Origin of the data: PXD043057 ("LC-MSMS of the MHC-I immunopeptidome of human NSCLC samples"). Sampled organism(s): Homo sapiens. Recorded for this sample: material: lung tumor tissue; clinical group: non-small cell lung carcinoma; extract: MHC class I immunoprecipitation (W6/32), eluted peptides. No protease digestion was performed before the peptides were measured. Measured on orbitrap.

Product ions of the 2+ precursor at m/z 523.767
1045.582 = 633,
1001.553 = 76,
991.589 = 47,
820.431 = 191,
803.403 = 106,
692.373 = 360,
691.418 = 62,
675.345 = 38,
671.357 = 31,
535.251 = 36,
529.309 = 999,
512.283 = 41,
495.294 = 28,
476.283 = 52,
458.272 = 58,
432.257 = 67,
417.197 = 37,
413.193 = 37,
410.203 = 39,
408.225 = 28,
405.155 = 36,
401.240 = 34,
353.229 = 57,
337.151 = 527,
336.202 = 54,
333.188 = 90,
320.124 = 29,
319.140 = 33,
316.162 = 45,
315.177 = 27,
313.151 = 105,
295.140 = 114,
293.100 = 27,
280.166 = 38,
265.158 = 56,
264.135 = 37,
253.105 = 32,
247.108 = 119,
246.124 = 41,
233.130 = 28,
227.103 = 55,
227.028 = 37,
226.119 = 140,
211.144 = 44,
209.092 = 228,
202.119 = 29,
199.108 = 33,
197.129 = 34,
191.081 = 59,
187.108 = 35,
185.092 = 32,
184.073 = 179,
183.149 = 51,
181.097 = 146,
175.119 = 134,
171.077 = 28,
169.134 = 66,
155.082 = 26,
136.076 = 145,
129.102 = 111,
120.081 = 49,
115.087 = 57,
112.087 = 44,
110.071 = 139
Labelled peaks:
mz,ion
333.188,y3 +RSA
432.257,y4 +V
529.309,y5 +P
265.158,y5^2+
692.373,y6 +Y
820.431,y7 +Q
227.103,b2 +EP
315.177,y3-18
316.162,y3-17
512.283,y5-17
675.345,y6-17
803.403,y7-17
209.092,b2-18
337.151,b3-18
199.108,a2
169.134,internal-PV-28
197.129,internal-PV
226.119,internal-PQ
353.229,internal-PVR
112.087,immonium R-17
136.076,immonium Y
Hits:
#1 EPQYPVRSA (99%)
Modifications: none; Chemical formula: C46H71N13O15; Matched intensity: 52%; Taxon: Homo sapiens; Order taken from the database: E1-P2, R7-A9